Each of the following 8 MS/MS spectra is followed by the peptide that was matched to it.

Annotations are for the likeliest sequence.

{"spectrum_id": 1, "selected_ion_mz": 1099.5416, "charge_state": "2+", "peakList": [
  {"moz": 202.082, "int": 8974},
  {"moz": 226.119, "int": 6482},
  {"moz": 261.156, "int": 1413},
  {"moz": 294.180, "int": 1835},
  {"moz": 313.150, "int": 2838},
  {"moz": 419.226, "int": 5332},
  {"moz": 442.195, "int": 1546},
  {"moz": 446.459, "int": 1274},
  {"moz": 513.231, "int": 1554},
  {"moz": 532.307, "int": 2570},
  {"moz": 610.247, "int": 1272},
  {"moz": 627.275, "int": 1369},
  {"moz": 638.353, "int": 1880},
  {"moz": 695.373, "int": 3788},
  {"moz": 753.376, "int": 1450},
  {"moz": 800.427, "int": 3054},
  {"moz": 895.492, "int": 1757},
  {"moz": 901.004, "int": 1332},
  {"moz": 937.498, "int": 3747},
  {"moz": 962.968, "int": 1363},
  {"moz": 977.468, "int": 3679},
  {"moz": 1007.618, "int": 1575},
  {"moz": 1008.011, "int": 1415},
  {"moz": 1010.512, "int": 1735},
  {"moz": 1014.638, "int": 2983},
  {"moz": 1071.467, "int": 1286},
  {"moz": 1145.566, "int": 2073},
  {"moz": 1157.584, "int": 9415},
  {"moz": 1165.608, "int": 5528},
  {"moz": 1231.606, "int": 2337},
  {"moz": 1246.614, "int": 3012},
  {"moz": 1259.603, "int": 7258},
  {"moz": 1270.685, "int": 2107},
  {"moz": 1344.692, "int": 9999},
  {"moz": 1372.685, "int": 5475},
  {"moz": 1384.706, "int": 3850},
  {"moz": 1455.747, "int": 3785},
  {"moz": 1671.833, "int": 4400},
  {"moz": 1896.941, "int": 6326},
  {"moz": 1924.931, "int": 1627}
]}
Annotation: 261.156 [y2], 419.226 [y4], 532.307 [y5], 695.373 [y6], 895.492 [y8], 1010.512 [y9], 1157.584 [y10], 1270.685 [y11], 1384.706 [y12], 1455.747 [y13], 1671.833 [y15], 1896.941 [y17], 202.082 [b2], 226.119 [internal-PQ], 313.150 [internal-PQS], 442.195 [internal-PQSE], 513.231 [internal-PQSEA], 627.275 [internal-PQSEAN]
Best hit: SNVPQSEANIFDSIYISANK isolated at M+1, 99%

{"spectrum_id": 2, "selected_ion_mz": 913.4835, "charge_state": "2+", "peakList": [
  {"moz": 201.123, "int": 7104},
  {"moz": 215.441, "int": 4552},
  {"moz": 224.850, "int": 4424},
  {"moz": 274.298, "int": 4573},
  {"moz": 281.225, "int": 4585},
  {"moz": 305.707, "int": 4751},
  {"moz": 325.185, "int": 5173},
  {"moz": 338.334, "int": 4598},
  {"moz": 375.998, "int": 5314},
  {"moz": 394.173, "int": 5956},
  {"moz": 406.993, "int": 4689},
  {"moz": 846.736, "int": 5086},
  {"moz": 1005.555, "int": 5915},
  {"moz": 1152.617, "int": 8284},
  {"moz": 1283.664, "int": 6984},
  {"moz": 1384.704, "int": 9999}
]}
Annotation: 1005.555 [y9], 1152.617 [y10], 1283.664 [y11], 1384.704 [y12], 201.123 [b2]
Best hit: SLLQTMFSTILTDDLK, 90%

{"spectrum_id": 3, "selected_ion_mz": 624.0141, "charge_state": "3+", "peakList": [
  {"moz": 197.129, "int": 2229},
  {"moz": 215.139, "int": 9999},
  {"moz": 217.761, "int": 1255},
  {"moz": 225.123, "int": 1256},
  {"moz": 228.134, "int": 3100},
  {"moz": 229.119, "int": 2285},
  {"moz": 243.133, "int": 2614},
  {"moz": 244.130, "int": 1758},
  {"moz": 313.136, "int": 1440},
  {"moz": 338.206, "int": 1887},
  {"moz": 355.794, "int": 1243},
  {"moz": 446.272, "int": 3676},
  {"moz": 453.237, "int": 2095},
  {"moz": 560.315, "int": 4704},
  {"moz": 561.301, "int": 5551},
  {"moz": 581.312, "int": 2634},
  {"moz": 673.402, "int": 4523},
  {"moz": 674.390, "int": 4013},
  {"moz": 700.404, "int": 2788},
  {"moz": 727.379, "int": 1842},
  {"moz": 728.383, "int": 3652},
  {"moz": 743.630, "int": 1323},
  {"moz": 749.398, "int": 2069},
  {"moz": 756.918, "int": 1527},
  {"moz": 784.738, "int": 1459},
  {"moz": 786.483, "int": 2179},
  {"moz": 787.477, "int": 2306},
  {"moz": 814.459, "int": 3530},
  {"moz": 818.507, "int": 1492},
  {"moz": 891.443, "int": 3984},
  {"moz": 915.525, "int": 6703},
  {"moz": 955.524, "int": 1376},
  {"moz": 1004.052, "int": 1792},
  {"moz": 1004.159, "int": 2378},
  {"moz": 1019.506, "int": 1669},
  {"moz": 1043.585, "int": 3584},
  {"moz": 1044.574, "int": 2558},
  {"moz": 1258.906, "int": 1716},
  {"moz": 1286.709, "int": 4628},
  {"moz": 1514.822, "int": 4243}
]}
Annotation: 446.272 [y4], 560.315 [y5], 673.402 [y6], 786.483 [y7], 915.525 [y8], 1043.585 [y9], 1286.709 [y11], 700.404 [y12^2], 1514.822 [y13], 814.459 [y14^2], 243.133 [b2], 955.524 [b8], 749.398 [y13-NH3^2], 225.123 [b2-H2O], 338.206 [b3-H2O], 453.237 [b4-H2O], 215.139 [a2], 228.134 [internal-IN], 229.119 [internal-LD], 244.130 [internal-N[Deamidated]K]
Best hit: EILDLN[Deamidated]KQELINASIR, 85%; or EILDLNKQ[Deamidated]ELINASIR, 10%
Positional isomers that this scan does not fully resolve.

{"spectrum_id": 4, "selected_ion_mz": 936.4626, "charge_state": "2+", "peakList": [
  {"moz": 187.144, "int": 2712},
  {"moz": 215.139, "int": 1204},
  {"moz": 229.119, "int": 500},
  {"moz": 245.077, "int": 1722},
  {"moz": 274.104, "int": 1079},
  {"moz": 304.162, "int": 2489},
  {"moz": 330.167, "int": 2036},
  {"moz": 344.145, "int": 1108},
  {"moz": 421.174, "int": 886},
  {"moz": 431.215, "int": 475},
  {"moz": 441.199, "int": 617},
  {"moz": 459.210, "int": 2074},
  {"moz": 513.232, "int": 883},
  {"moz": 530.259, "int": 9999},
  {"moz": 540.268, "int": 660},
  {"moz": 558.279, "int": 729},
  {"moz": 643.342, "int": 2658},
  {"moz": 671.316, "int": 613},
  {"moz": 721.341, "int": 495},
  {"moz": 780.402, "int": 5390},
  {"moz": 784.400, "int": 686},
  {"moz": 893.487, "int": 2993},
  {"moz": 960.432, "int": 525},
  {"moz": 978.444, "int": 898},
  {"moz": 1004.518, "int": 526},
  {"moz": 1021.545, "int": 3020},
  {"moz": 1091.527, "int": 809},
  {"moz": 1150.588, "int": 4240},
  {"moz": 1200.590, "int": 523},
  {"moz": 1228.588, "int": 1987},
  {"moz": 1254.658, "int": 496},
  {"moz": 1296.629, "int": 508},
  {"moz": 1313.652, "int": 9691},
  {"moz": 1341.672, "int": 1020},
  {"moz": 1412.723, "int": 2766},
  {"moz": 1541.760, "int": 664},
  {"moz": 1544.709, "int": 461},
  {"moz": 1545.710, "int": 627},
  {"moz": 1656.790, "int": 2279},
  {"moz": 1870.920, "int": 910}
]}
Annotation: 304.162 [y2], 530.259 [y4], 643.342 [y5], 780.402 [y6], 893.487 [y7], 1021.545 [y8], 1150.588 [y9], 1313.652 [y10], 1412.723 [y11], 1541.760 [y12], 1656.790 [y13], 215.139 [b2], 330.167 [b3], 459.210 [b4], 558.279 [b5], 721.341 [b6], 978.444 [b8], 1091.527 [b9], 1228.588 [b10], 1341.672 [b11], 513.232 [y4-NH3], 1004.518 [y8-NH3], 1296.629 [y10-NH3], 441.199 [b4-H2O], 540.268 [b5-H2O], 960.432 [b8-H2O], 187.144 [a2], 431.215 [a4], 1200.590 [a10], 1870.920 [p], 229.119 [internal-LD], 245.077 [internal-DE], 344.145 [internal-DEV], 421.174 [internal-YEQ]
Best hit: TLDEVYEQIHIPEER isolated at M+1, 99%

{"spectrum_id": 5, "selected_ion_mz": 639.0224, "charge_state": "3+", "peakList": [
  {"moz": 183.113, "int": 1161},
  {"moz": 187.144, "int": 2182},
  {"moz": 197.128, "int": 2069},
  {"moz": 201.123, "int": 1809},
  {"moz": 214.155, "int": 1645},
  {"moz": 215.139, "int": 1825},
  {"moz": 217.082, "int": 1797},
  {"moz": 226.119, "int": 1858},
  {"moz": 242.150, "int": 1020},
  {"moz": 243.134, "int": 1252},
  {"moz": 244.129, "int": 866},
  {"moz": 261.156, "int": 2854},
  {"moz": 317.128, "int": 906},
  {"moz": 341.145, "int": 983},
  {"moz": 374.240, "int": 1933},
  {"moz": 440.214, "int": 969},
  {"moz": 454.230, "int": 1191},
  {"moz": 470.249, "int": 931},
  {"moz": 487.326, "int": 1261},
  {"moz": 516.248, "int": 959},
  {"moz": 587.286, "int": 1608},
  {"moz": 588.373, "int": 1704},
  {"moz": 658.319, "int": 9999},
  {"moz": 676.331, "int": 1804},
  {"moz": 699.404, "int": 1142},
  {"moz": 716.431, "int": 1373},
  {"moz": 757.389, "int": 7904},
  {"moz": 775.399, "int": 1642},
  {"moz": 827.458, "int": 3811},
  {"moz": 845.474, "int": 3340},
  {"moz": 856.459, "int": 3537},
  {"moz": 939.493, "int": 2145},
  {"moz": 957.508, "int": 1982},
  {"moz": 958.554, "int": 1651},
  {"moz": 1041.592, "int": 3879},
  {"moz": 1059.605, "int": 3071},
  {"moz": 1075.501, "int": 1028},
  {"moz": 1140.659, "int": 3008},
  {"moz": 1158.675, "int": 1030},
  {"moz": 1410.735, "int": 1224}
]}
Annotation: 261.156 [y2], 374.240 [y3], 487.326 [y4], 588.373 [y5], 716.431 [y6], 845.474 [y7], 958.554 [y8], 1041.592 [y9], 1140.659 [y10], 242.150 [b2], 676.331 [b6], 775.399 [b7], 957.508 [b9], 244.129 [y2-NH3], 699.404 [y6-NH3], 827.458 [y7-H2O], 440.214 [b4-H2O], 587.286 [b5-H2O], 658.319 [b6-H2O], 757.389 [b7-H2O], 856.459 [b8-H2O], 939.493 [b9-H2O], 1410.735 [b13-H2O], 214.155 [a2], 183.113 [internal-VT[Dehydrated]], 187.144 [internal-TL-CO], 197.128 [internal-T[Dehydrated]L], 201.123 [internal-IS], 215.139 [internal-TL], 217.082 [internal-SE], 243.134 [internal-LE], 454.230 [internal-T[Dehydrated]LEQ]
Best hit: QISEFAVVT[Dehydrated]LEQTLINK, 85%; or something else, 15%

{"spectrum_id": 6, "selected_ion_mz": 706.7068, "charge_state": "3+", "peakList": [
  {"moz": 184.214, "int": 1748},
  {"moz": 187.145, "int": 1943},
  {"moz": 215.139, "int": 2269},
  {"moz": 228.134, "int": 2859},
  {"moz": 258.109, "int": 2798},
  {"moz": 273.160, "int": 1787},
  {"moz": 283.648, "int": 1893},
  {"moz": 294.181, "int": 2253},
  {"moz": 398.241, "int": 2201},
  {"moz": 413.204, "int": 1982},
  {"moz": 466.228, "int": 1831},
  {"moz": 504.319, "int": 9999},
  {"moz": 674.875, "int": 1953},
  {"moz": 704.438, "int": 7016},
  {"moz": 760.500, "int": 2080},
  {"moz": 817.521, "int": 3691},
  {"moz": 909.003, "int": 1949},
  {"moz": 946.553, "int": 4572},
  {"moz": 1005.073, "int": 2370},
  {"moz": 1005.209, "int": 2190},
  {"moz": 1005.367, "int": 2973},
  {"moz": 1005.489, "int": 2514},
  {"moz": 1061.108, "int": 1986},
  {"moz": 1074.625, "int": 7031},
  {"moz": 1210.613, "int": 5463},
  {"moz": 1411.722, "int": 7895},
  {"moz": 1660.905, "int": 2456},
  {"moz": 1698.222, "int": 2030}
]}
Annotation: 294.181 [y2], 504.319 [y4], 704.438 [y6], 817.521 [y7], 946.553 [y8], 1074.625 [y9], 215.139 [b2], 187.145 [a2], 228.134 [internal-VQ], 258.109 [internal-QE]
Best hit: TLEDDLQEVQEISLPLFK isolated at M+1, 90%

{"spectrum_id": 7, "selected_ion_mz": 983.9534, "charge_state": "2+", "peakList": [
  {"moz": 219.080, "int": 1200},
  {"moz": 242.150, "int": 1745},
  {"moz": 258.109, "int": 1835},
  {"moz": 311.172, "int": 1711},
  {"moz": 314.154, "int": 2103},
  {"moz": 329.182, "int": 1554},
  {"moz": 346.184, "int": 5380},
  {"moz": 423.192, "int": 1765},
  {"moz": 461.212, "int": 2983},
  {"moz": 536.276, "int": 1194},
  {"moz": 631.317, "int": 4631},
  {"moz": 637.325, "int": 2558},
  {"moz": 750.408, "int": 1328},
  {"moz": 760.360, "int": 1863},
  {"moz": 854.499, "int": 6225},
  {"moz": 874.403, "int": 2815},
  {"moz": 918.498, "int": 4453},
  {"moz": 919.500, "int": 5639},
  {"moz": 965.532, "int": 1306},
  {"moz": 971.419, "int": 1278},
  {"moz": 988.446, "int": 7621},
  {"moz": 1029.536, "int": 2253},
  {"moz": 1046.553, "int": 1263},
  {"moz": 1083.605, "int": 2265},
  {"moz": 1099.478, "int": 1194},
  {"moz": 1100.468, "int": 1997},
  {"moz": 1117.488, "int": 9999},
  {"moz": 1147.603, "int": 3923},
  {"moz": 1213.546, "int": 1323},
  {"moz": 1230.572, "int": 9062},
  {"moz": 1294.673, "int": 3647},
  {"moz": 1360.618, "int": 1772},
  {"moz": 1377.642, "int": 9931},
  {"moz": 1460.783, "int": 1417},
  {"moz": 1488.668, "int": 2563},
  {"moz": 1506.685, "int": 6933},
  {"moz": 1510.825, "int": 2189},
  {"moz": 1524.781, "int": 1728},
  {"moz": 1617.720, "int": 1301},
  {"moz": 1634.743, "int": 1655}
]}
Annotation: 346.184 [y3], 461.212 [y4], 631.317 [y6], 760.360 [y7], 874.403 [y8], 988.446 [y9], 1117.488 [y10], 1230.572 [y11], 1377.642 [y12], 1506.685 [y13], 1634.743 [y14], 219.080 [b2], 971.419 [y9-NH3], 1099.478 [y10-H2O], 1100.468 [y10-NH3], 1213.546 [y11-NH3], 1360.618 [y12-NH3], 1617.720 [y14-NH3], 314.154 [b3-H2O], 1488.668 [b13-NH3], 242.150 [internal-LQ], 258.109 [internal-QE], 311.172 [internal-SLQ-H2O], 329.182 [internal-SLQ]
Best hit: MSLQEFLENNEGIDNGR isolated at M+1, 99%

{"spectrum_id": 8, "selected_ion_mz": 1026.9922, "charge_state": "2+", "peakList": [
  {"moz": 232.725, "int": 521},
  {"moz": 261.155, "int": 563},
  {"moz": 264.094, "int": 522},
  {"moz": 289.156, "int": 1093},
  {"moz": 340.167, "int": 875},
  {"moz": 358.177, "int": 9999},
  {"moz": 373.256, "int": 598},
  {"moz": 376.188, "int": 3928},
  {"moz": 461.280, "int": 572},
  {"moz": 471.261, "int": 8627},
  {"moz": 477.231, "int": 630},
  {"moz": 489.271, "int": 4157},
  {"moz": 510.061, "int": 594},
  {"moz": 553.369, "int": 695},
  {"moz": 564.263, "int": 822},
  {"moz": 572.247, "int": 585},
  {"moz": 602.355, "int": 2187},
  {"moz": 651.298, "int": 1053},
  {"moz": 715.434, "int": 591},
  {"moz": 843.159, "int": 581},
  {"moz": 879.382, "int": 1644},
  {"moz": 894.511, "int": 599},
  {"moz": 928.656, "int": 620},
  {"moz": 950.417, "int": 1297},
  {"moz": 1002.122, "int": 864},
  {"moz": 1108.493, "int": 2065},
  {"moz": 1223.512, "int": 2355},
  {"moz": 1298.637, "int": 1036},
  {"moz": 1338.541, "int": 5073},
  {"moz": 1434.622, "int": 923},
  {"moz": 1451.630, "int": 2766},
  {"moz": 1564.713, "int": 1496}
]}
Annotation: 261.155 [y2], 477.231 [y4], 564.263 [y5], 651.298 [y6], 879.382 [y8], 950.417 [y9], 1108.493 [y11], 1223.512 [y12], 1338.541 [y13], 1451.630 [y14], 1564.713 [y15], 289.156 [b2], 376.188 [b3], 489.271 [b4], 602.355 [b5], 715.434 [b6], 358.177 [b3-H2O], 471.261 [b4-H2O]
Best hit: [Formyl]-IFSILLDDGTANNSSSENK, 90%

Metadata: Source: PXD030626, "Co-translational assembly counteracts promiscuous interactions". Source organism: Saccharomyces cerevisiae. Strep-Tactin affinity pull-down eluates reduced (TCEP), alkylated (IAA), S-trap tryptic digestion, OASIS desalting; nano-LC C18 (50 cm) 90 min gradient, data-dependent HCD on Orbitrap Fusion Lumos. The digest was prepared with trypsin. The measurements were made on Orbitrap Fusion Lumos. Fragments with a clear isotope pattern were recalculated as singly charged ions.